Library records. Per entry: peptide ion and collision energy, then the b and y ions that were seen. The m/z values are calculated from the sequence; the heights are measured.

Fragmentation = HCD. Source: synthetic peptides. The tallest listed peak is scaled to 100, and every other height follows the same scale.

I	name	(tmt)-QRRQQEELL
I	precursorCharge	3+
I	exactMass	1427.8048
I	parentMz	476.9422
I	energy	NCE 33
|m/z (Th)|RelativeIntensity|assignment|
|-----|-----|-----|
|132.102|41.7|y1|
|245.186|8.3|y2|
|528.299|16.7|b6^2|
|592.820|100.0|b7^2|
|649.362|33.3|b8^2|

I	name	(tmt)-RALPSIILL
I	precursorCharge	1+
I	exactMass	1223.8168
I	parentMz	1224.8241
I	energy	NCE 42
|m/z (Th)|RelativeIntensity|assignment|
|-----|-----|-----|
|245.186|6.0|y2|
|358.270|7.0|y3|
|386.271|100.0|b1|
|457.308|35.0|b2|
|570.393|13.0|b3|
|754.477|10.0|b5|
|839.560|28.0|y8|
|867.561|7.0|b6|
|1093.729|8.0|b8|

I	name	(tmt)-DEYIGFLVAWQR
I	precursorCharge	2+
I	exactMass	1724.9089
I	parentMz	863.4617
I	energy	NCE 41
|m/z (Th)|RelativeIntensity|assignment|
|-----|-----|-----|
|175.119|100.0|y1|
|303.178|17.0|y2|
|345.197|4.0|b1|
|489.257|13.0|y3|
|560.294|24.0|y4|
|659.362|9.0|y5|
|691.367|5.0|y11^2|
|750.387|81.0|b4|
|976.536|15.0|y8|
|1067.561|47.0|b7|
|1166.630|16.0|b8|
|1237.667|9.0|b9|
|1551.804|5.0|b11|

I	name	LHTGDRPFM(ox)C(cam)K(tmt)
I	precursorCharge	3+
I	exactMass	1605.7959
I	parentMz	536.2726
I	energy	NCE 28
|m/z (Th)|RelativeIntensity|assignment|
|-----|-----|-----|
|251.150|50.0|b2|
|352.198|5.0|b3|
|542.286|2.0|y6^2|
|628.310|20.0|y8^2|
|678.834|100.0|y9^2|
|680.347|10.0|b6|
|747.363|1.0|y10^2|

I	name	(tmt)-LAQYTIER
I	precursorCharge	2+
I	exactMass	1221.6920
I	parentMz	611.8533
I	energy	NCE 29
|m/z (Th)|RelativeIntensity|assignment|
|-----|-----|-----|
|175.119|100.0|y1|
|304.162|5.0|y2|
|343.254|38.0|b1|
|414.291|15.0|b2|
|417.246|3.0|y3|
|518.293|4.0|y4|
|542.350|19.0|b3|
|681.357|4.0|y5|
|705.413|10.0|b4|
|806.461|15.0|b5|
|809.415|5.0|y6|
|880.452|18.0|y7|
|919.545|8.0|b6|
|1048.588|18.0|b7|